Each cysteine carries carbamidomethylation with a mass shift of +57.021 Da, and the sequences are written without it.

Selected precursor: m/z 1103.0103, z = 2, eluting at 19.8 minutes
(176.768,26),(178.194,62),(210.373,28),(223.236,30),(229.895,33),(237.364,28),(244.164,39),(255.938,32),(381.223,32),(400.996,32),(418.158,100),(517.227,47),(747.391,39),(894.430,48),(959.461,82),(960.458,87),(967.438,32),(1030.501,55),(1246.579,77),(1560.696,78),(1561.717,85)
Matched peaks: 244.164: y2 | 381.223: y3 | 747.391: y6 | 959.461: y8 | 1030.501: y9 | 1560.696: y15 | 894.430: y17++ | 418.158: b4 | 517.227: b5 | 1246.579: b13 | 960.458: y8 iso1
Putative IDs:
1. SSQDVKGEEGSAAPDQHTHPK: 90%
Matched intensity: 64%
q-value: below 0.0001

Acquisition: Sample: Homo sapiens. Experimental condition: material: retinal pigment epithelium, organelle-enriched fraction; clinical group: early AMD (Minnesota Grading System stage 2). Digestion protease: trypsin. Instrument: Orbitrap Fusion Lumos.